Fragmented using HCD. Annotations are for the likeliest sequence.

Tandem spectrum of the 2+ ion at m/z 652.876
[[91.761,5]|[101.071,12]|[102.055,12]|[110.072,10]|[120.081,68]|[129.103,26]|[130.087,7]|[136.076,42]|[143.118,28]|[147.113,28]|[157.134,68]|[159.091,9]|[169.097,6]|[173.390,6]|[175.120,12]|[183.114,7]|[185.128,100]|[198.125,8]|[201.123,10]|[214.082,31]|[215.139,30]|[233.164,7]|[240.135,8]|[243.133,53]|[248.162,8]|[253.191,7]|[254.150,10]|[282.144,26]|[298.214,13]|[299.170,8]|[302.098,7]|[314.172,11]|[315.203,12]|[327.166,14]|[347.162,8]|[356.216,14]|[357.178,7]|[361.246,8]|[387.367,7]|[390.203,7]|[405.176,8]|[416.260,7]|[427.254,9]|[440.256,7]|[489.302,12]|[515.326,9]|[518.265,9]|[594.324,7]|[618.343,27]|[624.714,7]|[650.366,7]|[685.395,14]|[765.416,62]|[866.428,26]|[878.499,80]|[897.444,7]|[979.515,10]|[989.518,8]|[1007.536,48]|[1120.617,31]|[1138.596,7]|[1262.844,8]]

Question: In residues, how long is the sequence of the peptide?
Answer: 11 residues.

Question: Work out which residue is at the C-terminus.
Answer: That is lysine (K).

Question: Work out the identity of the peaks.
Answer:
mz,ion
147.113,y(1)
248.162,y(2)
361.246,y(3)
489.302,y(4)
618.343,y(5)
765.416,y(6)
878.499,y(7)
1007.536,y(8)
1120.617,y(9)
185.128,b(2)
298.214,b(3)
427.254,b(4)
129.103,y(1)-H2O
130.087,y(1)-NH3
989.518,y(8)-H2O
157.134,a(2)
215.139,int IT
243.133,int LE
314.172,int ALE
356.216,int LEL
390.203,int ELF
405.176,int FEQ
101.071,imm(Q)
102.055,imm(E)
120.081,imm(F)

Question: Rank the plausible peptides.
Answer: LALELFEQITK
Confidence: 99%
Not ruled out: none in contention

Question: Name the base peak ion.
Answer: The annotation at m/z 185.128 is b(2), which stands for the first 2 residues (LA), charge 1+.

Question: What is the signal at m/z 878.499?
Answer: Ion: y(7). m/z: 878.499. Corresponds to the last 7 residues (LFEQITK), charge 1+.